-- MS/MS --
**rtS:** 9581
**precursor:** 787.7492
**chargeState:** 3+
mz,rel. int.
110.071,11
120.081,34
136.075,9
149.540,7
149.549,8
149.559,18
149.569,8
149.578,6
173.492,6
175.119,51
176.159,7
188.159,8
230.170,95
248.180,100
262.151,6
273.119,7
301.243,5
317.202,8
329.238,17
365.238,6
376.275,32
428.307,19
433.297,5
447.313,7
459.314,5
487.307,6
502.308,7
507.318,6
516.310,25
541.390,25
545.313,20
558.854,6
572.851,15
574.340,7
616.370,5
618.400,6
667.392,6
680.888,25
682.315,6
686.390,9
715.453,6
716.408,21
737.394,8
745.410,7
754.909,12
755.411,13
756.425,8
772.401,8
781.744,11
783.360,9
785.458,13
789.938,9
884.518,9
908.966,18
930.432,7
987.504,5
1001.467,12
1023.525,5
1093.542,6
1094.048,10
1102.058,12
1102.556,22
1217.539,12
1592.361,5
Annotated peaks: 175.119 -> y(1) +R; 682.315 -> y(6); 783.360 -> y(7) +T; 930.432 -> y(8) +F; 1001.467 -> y(9) +A; 1217.539 -> y(11) +SE; 908.966 -> y(14)(2+) +K[TMT6plex]EI; 317.202 -> b(1) +[TMT6plex]-S; 545.313 -> b(3) +LD; 516.310 -> b(5)(2+) +K[TMT6plex]E; 572.851 -> b(6)(2+) +I; 616.370 -> b(7)(2+) +S; 680.888 -> b(8)(2+) +E; 716.408 -> b(9)(2+) +A; 789.938 -> b(10)(2+) +F; 273.119 -> y(2)-17; 781.744 -> parent-18(3+); 120.081 -> immonium F; 230.170 -> whole tag
Proposed peptide: [TMT6plex]-SLDK[TMT6plex]EISEAFTSTGFDR
Est. probability: 0.99
Monoisotopic mass: 2360.2266 Da
Intensity explained: 43%
Order not shown by the fragments: L2-D3, K4-E5, S12-D16

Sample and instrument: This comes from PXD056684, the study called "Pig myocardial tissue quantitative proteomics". Species: Sus scrofa domesticus. Experimental condition: strain: Large White; material: myocardial tissue. Enzyme: trypsin. Measured on Orbitrap Fusion (HCD).